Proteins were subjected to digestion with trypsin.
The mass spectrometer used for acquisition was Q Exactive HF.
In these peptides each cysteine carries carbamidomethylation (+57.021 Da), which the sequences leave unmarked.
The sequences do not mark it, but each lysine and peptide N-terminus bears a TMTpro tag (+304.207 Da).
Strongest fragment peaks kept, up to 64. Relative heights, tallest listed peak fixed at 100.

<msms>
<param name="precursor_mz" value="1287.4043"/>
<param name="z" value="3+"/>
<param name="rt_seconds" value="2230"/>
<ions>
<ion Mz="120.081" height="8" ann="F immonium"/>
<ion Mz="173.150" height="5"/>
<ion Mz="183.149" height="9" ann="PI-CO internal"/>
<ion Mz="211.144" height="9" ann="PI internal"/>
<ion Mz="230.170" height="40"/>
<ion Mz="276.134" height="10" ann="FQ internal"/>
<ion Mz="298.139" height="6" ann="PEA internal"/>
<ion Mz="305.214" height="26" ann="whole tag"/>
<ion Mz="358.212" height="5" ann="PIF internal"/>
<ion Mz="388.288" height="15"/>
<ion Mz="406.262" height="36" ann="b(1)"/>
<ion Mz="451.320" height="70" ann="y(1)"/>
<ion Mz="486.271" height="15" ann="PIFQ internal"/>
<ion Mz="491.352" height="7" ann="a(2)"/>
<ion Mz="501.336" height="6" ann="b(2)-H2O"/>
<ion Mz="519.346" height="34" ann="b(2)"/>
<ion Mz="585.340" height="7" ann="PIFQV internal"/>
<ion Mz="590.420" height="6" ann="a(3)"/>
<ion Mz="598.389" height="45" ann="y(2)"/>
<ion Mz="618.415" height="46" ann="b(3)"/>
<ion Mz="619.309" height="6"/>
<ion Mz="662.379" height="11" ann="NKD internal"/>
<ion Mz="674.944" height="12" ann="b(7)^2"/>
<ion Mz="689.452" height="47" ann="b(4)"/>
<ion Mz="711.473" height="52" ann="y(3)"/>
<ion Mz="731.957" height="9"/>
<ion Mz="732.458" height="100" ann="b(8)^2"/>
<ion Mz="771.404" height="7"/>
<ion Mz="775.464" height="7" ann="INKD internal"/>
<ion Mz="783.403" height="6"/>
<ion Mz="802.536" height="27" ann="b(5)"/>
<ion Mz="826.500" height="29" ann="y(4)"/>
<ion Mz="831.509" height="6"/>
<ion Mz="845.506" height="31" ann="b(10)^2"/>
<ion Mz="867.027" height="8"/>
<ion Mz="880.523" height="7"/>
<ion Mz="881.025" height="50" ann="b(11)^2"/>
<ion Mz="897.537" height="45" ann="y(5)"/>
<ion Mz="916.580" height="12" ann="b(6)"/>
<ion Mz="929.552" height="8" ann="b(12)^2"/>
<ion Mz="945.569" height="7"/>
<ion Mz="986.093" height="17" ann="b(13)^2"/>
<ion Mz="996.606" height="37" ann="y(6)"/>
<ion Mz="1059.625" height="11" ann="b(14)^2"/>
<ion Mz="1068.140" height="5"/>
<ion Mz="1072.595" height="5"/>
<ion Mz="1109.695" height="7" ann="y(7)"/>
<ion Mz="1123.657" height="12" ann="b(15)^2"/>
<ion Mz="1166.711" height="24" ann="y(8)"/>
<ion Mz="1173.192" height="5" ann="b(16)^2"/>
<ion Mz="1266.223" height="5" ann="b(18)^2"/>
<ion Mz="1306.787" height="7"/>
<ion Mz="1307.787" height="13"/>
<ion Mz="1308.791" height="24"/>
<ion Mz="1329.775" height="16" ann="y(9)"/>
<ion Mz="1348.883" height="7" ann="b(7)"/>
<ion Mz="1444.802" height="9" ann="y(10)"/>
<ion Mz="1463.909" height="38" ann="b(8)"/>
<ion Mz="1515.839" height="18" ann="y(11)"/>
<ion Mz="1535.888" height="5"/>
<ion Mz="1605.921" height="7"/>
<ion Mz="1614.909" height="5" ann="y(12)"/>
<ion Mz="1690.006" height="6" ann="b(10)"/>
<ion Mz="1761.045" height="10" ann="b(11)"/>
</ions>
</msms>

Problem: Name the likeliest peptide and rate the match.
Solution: TIVAINKDPEAPIFQVADYGIVADLFK
Posterior probability: 0.99

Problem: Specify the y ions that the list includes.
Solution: y1, y2, y3, y4, y5, y6, y7, y8, y9, y10, y11 and y12.

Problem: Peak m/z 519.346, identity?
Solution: m/z 519.346: b(2), the first 2 residues (TI), charge 1+.

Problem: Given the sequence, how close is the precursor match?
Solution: Calculated m/z: 1287.4058; error: -1.2 ppm.

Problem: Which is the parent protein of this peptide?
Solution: Electron transfer flavoprotein subunit alpha, mitochondrial (Etfa, Q99LC5), residues 295 to 321.